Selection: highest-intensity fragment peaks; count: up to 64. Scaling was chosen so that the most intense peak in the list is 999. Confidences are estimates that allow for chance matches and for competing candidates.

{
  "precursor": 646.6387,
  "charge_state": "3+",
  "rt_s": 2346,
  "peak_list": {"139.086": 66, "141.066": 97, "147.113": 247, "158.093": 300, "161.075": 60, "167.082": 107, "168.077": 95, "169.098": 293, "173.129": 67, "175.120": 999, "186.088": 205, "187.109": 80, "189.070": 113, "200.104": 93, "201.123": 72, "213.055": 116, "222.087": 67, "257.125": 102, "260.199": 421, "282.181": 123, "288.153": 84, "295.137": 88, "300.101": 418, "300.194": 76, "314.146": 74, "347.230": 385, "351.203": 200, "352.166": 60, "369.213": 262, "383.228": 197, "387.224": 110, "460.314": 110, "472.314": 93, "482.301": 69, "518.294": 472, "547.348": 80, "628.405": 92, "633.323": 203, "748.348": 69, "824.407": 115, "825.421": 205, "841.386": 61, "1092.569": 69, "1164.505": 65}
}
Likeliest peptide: GAQGMASTTSAARDDLTER
P(correct): 0.90
PTMs: none
Molecular formula: C75H128N26O32S
Calculated monoisotopic mass: 1936.8909 Da
Precursor mass error: +1.8 ppm
Share of listed intensity explained: 30%
Bonds covered: 6 of 18
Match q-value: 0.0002
Observed mass: 1936.894 Da
Order not fixed by the main ion series: G1-Q3, M5-R13, L16-E18
Fragment matches: y1 = 175.12; y4 = 518.29; y1-NH3 = 158.09; y5 = 633.32; b3 = 257.13; b4 = 314.15; y6 = 748.35

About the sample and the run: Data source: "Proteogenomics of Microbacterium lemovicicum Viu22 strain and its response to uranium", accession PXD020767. The sample is from Microbacterium sp. LEw-1055. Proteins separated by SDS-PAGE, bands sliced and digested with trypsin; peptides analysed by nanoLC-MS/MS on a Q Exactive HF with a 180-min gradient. Peptides were produced with trypsin as the protease. The peptides were measured on Q Exactive HF.